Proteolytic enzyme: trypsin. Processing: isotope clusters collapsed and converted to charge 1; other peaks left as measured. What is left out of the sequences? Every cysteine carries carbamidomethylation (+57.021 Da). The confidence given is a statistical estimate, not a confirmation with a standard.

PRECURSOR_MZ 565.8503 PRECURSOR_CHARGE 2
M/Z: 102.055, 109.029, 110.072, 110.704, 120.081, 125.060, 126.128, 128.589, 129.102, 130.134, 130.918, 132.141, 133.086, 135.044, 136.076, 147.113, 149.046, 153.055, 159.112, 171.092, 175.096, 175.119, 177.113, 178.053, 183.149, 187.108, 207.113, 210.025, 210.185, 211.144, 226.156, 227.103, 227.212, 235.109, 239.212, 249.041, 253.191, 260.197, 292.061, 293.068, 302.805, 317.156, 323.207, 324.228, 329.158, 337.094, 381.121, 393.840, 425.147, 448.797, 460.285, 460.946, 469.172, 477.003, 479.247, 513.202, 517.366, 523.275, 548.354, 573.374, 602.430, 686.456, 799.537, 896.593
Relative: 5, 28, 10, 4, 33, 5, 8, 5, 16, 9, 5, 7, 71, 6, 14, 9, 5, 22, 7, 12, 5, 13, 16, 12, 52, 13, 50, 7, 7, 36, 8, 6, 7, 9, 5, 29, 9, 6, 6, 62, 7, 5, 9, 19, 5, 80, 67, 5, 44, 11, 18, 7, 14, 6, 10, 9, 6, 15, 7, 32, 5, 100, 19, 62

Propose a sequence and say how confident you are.
1. SFPILILTAR, probability 99%

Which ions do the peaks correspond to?
175.119 y1 | 460.285 y4 | 573.374 y5 | 686.456 y6 | 799.537 y7 | 896.593 y8 | 448.797 y8^2 | 235.109 b2 | 207.113 a2 | 324.228 internal PIL | 120.081 immonium F

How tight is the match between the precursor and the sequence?
Error in ppm: +0.1 (calculated m/z 565.8502).